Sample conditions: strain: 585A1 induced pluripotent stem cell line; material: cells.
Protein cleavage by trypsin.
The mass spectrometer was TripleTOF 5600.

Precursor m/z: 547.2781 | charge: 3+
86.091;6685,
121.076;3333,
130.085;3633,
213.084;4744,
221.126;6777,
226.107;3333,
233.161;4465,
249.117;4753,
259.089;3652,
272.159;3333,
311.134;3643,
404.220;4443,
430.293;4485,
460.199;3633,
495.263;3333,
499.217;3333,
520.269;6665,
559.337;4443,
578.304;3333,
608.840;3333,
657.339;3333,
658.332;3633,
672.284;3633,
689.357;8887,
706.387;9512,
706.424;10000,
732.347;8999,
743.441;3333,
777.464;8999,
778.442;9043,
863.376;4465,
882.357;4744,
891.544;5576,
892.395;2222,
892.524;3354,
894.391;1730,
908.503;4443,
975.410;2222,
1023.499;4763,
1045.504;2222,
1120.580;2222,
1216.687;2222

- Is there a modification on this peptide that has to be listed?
  The answer is no.

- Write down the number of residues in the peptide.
  Its length is 15 residues.

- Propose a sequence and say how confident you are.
  1. TGLFTPDMAFEAIVK: secure

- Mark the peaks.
  - 559.337: y5
- 706.424: y6
- 777.464: y7
- 908.503: y8
- 1023.499: y9
- 1120.580: y10
- 272.159: b3
- 520.269: b5
- 732.347: b7
- 130.085: y1-NH3

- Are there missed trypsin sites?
  Count: 0.